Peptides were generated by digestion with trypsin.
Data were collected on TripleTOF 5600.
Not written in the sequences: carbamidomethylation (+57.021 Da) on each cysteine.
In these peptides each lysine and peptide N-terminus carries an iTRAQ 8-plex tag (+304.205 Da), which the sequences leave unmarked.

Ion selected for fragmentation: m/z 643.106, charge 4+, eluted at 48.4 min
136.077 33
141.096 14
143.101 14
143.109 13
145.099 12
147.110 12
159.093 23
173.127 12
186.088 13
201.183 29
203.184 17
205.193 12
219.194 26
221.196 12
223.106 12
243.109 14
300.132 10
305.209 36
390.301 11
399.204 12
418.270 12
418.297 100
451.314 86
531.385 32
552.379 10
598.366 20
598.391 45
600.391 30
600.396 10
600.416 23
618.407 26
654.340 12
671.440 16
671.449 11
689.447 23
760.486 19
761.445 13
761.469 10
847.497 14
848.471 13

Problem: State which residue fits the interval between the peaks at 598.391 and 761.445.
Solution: For a gap of 163.054, the match is tyrosine (Y), with residue mass 163.063.

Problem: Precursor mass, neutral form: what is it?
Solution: It comes to 2568.395 Da, via (m/z − 1.00728) × 4.

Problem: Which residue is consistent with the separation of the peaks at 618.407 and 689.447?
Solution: Gap: 71.040 | Match: alanine (A) | Residue mass: 71.037

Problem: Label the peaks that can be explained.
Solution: 451.314 [y1 +K], 598.391 [y2 +F], 761.445 [y3 +Y], 848.471 [y4 +S], 418.297 [b1 +I], 531.385 [b2 +I], 618.407 [b3 +S], 689.447 [b4 +A], 760.486 [b5 +A], 600.396 [b3-H2O], 671.440 [b4-H2O], 390.301 [a1], 186.088 [int(AN)], 243.109 [int(GAN)], 136.077 [immonium Y], 305.209 [whole tag]

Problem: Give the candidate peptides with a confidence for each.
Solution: IISAASEGGANVFTVSYFK
Posterior probability: 0.99

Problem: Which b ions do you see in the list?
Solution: b1, b2, b3, b4 and b5.

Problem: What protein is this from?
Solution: Aspartate--tRNA ligase, cytoplasmic (DARS1, A0ABI7YHC1), residues 223 to 241.